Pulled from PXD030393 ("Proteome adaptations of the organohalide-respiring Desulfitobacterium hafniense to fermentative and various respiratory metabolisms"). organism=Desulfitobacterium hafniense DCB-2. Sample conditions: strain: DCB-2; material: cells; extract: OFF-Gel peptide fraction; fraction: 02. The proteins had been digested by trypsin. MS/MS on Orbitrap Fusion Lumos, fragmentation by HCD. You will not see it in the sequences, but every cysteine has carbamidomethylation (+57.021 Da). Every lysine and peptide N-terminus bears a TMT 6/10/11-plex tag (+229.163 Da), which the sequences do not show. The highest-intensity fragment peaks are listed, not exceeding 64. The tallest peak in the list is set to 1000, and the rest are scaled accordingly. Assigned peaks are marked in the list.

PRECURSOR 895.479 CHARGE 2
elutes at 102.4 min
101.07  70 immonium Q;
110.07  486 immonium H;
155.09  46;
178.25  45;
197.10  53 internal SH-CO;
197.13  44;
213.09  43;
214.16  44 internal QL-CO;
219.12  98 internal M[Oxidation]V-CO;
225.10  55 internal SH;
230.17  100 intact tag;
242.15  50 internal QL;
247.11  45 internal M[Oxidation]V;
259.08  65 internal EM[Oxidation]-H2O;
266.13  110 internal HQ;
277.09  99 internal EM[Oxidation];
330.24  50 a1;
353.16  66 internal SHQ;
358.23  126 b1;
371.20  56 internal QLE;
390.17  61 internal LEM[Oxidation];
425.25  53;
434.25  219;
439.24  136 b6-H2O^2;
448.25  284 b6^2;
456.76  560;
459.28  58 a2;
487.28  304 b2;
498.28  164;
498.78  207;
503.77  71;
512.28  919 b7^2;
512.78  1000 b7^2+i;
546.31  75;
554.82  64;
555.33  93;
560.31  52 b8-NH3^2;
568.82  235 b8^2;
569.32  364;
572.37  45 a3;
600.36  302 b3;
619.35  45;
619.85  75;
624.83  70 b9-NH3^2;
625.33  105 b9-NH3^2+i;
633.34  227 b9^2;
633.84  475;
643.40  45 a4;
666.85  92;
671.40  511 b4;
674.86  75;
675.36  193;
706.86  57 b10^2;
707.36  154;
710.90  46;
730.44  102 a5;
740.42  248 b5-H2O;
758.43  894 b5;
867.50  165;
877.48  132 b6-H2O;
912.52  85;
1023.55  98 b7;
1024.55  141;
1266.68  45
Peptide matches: {"QELASHQLEM[Oxidation]VLF": "99%"}
Formula: C77[13C]4H129N18[15N]O24S
Share of listed intensity explained: 67%
Bond coverage: 10 of 12
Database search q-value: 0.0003
Protein: Hydroxypyruvate isomerase (Dhaf_1174, B8G117)
Position in protein: 51-63
Protein's organism: Desulfitobacterium hafniense
Measured neutral mass: 1788.943 Da
Termini: one end was not made by the enzyme